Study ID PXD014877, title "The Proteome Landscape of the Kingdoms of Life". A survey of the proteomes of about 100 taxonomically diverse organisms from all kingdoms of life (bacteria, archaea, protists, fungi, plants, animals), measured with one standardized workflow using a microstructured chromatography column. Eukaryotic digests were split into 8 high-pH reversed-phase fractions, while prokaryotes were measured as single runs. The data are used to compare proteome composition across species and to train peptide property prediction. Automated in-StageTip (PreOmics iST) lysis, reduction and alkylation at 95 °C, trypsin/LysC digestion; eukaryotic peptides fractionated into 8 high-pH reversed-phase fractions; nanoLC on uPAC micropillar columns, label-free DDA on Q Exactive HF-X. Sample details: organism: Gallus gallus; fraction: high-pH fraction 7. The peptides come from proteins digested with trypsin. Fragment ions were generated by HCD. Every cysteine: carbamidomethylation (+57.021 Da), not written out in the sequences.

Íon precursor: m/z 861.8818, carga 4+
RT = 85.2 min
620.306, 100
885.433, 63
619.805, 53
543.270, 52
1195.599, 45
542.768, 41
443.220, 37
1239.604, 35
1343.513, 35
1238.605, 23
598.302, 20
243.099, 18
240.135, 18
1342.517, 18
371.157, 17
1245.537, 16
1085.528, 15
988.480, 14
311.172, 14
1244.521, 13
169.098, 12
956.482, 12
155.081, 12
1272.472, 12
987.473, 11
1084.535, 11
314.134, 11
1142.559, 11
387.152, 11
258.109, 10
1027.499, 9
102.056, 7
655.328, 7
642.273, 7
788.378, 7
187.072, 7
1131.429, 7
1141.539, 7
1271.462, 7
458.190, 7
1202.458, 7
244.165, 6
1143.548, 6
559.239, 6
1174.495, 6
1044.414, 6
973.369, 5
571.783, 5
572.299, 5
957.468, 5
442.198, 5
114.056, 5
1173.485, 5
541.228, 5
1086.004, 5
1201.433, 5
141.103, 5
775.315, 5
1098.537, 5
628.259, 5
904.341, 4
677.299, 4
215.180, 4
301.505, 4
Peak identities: y2+ +PK = 244.165, y5+ +AEQ = 572.299, y7+ +SE = 788.378, y8+ +P = 885.433, y8++ = 443.220, y9+ +A = 956.482, y10+ +A = 1027.499, y11+ +A = 1098.537, y12+ +P = 1195.599, y12++ = 598.302, b2+ +AD = 187.072, b3+ +A = 258.109, b4+ +E = 387.152, b5+ +A = 458.190, b6+ +T = 559.239, b8+ +SE = 775.315, b6-H2O+ = 541.228, b7-H2O+ = 628.259, b10-H2O+ = 973.369, b11-H2O+ = 1044.414, PAA internal = 240.135, PAAA internal = 311.172, PSE internal = 314.134, PSEAEQ internal = 642.273, immonium E = 102.056
Best match: ADAEATSEESASAGEEQENETLPAAAPSEAEQPK 90%
Precursor mass error: +0.3 ppm; Explained intensity: 35%; Bonds covered: 14 of 33; Source protein: Heterochromatin protein 1-binding protein 3 (HP1BP3, Q5ZM33); Protein's organism: Gallus gallus; Precursor neutral mass: 3443.498 Da; Residues the ladder does not order: A1-D2, S7-E8, E9-L22, S28-E29, A30-Q32, P33-K34